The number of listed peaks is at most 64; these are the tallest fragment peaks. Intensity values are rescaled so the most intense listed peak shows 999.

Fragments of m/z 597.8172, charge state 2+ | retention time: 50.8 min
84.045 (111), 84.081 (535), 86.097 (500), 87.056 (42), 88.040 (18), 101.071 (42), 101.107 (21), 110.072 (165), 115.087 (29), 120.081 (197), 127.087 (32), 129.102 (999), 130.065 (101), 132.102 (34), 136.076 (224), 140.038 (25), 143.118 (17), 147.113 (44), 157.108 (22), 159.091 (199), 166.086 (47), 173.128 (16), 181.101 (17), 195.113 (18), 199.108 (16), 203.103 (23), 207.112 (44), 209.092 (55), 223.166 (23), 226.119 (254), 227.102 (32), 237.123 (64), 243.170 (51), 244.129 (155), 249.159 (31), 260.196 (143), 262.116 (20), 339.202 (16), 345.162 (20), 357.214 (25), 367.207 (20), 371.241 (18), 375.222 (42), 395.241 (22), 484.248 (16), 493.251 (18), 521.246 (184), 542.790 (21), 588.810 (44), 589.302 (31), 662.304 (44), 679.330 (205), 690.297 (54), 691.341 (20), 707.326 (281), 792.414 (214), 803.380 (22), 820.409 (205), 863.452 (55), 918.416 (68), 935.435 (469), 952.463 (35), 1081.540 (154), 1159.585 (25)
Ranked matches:
1. RYSNWLDKL	confident
Elemental formula: C55H83N15O15; Calculated mass: 1193.6193 Da; Cleavages seen: 5 of 8; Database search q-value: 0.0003; From protein: ATP-dependent translocase ABCB1 (ABCB1, P08183); Species: Homo sapiens; Order not shown by the fragments: R1-N4
Peak identities: immonium K-NH3 at 84.081; immonium L/I at 86.097; immonium N at 87.056; immonium D at 88.040; immonium K at 101.107; y1 at 132.102; immonium Y at 136.076; immonium W at 159.091; y2-NH3 at 243.170; y2 at 260.196; b5-H2O++ at 345.162; y3-H2O at 357.214; y3 at 375.222; a4 at 493.251; b4 at 521.246; prec-H2O++ at 588.810; prec-NH3++ at 589.302; a5 at 679.330; b5-NH3 at 690.297; b5 at 707.326; a6 at 792.414; b6-NH3 at 803.380; b6 at 820.409; b7-NH3 at 918.416; b7 at 935.435

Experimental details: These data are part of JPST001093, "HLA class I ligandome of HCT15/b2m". The analysed material came from Homo sapiens. No digest: the peptides were measured without adding a protease. Data acquired on Q Exactive.